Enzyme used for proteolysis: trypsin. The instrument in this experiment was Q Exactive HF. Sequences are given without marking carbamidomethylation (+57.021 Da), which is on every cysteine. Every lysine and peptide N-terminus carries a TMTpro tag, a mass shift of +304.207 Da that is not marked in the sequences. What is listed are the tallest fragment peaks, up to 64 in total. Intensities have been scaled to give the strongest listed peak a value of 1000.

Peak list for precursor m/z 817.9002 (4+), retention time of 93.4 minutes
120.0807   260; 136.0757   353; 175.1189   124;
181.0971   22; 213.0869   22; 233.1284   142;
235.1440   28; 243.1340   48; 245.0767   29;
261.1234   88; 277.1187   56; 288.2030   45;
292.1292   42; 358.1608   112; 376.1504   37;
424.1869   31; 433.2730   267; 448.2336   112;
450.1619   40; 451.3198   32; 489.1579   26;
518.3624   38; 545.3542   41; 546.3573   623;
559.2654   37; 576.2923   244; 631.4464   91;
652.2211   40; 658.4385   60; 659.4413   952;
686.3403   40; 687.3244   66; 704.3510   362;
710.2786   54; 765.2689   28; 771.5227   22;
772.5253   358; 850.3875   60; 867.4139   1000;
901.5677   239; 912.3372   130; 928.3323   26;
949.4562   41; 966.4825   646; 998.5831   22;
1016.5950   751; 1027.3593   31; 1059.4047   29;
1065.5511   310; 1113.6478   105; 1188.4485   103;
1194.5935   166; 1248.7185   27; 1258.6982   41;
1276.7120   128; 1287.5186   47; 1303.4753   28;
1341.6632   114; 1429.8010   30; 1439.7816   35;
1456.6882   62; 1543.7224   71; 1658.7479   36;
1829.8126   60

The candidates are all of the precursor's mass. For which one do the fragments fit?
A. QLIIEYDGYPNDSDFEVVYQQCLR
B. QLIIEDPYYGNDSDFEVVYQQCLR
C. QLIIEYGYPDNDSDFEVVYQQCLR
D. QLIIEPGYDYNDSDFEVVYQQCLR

B

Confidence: 99%
What each peak is: y1 +R at 175.12; y2 +L at 288.20; y3 +C at 448.23; y4 +Q at 576.29; y5 +Q at 704.35; y6 +Y at 867.41; y7 +V at 966.48; y8 +V at 1065.55; y9 +E at 1194.59; y10 +F at 1341.66; y11 +D at 1456.69; y12 +S at 1543.72; y13 +D at 1658.75; y15 +GN at 1829.81; b1 +Q at 433.27; b2 +L at 546.36; b3 +I at 659.44; b4 +I at 772.53; b5 +E at 901.57; b6 +D at 1016.60; b7 +P at 1113.65; b8 +Y at 1276.71; b9 +Y at 1439.78; y4-NH3 at 559.27; y5-NH3 at 687.32; y6-NH3 at 850.39; y7-NH3 at 949.46; b6-H2O at 998.58; b8-H2O at 1258.70; a2 at 518.36; a3 at 631.45; a8 at 1248.72; int DP at 213.09; int PY-CO at 233.13; int IE at 243.13; int ED at 245.08; int PY at 261.12; int FE at 277.12; int YQ at 292.13; int IED at 358.16; int DPY at 376.15; int PYY at 424.19; int YGND at 450.16; int PYYGND at 710.28; imm(F) at 120.08; imm(Y) at 136.08